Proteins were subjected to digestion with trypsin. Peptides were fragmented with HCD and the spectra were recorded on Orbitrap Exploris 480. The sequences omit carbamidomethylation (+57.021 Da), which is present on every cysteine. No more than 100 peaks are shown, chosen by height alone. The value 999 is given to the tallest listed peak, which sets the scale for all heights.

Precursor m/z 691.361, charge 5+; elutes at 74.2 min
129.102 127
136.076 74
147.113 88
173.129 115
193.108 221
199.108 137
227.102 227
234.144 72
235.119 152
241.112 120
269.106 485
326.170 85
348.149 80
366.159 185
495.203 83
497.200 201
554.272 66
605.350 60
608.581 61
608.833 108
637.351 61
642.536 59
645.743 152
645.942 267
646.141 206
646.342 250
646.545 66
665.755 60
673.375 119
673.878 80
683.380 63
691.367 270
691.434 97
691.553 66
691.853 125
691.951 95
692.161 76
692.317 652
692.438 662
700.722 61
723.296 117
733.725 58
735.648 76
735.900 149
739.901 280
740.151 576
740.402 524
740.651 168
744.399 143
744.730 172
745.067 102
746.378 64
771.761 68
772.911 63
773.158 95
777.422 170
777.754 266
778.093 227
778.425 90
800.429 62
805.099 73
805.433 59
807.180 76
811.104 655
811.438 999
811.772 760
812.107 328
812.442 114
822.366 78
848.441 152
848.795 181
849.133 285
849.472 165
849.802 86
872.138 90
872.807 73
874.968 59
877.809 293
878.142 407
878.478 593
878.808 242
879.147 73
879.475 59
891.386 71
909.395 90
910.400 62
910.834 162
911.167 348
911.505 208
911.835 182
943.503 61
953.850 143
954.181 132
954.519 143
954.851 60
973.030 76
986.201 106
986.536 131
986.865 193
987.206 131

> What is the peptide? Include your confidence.
MPHMPEVSITVMRPTGETLHARQGIHQLASK (98%)

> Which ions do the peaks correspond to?
y(22)+++ 13C (811.438) | y(22)+++ 13C2 (811.772) | y(22)+++ (811.104) | y(24)+++ 13C2 (878.478) | y(24)+++ 13C (878.142) | y(25)+++ 13C (911.167) | y(22)+++ 13C3 (812.107) | y(24)+++ (877.809) | y(23)+++ 13C (849.133) | y(29)^5 13C (645.942) | y(21)+++ 13C (777.754) | y(29)^5 13C3 (646.342) | y(24)+++ 13C3 (878.808) | y(21)+++ 13C2 (778.093) | y(25)+++ 13C2 (911.505) | y(29)^5 13C2 (646.141) | b(4) (497.200) | y(27)+++ 13C2 (986.865) | b(3) (366.159) | y(25)+++ 13C3 (911.835) | y(23)+++ (848.795) | y(20)+++ 13C (744.730) | y(21)+++ (777.422) | y(23)+++ 13C2 (849.472) | y(25)+++ (910.834) | y(29)^5 (645.743) | y(20)+++ (744.399) | y(26)+++ 13C2 (954.519) | y(26)+++ (953.850) | y(26)+++ 13C (954.181) | y(27)+++ 13C (986.536) | y(27)+++ 13C3 (987.206) | y(1)-H2O (129.102) | y(12)++ (673.375) | b(6) (723.296) | y(27)+++ (986.201) | y(20)+++ 13C2 (745.067) | y(21)+++ 13C3 (778.425) | b(8) (909.395) | y(1) (147.113) | y(23)+++ 13C3 (849.802) | int. PEV (326.170) | int. HMPE (495.203) | b(3)-H2O (348.149) | y(12)++ 13C (673.878) | b(7) (822.366) | y(2) (234.144) | b(8)-H2O (891.386) | y(6) (683.380) | b(8) 13C (910.400) | y(19)+++ (700.722) | y(26)+++ 13C3 (954.851)